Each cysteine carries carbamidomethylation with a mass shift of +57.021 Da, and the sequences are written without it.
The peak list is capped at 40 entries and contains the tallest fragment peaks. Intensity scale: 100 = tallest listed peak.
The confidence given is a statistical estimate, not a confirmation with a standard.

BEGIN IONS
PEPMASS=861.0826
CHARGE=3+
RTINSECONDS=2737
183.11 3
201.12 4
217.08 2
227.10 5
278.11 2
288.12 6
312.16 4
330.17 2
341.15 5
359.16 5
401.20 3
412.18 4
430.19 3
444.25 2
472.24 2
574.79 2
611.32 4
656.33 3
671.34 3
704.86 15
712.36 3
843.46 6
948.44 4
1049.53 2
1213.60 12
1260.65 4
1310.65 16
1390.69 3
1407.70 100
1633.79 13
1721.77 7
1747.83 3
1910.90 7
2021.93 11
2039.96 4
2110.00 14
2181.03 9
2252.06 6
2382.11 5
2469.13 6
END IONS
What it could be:
  ISEAAAQYNPEPPPPRTHYSNIE: 90%
PTMs: none | Formula: C114H169N31O38 | Error: +0.6 ppm | Share of listed intensity explained: 79% | Cleavages seen: 10 of 22 | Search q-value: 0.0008 | Protein match: Calpain small subunit 1 (CAPNS1, P04632) | Protein positions: 69-91 | Protein's organism: Homo sapiens | Observed mass: 2580.226 Da
Matched peaks:
1213.60 → y10
1310.65 → y11
1407.70 → y12
1633.79 → y14
1747.83 → y15
1910.90 → y16
2110.00 → y18
2181.03 → y19
2252.06 → y20
201.12 → b2
330.17 → b3
401.20 → b4
472.24 → b5
671.34 → b7
948.44 → b9
1390.69 → y12-17
2021.93 → y17-17
183.11 → b2-18
312.16 → b3-18
444.25 → a5
217.08 → internal SE
227.10 → internal PE
278.11 → internal YN
288.12 → internal SEA
341.15 → internal NPE
359.16 → internal SEAA

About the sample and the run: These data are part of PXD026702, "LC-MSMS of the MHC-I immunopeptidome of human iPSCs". The sample was sourced from Homo sapiens. Prep note: protease digestion skipped. Which instrument? Q Exactive HF.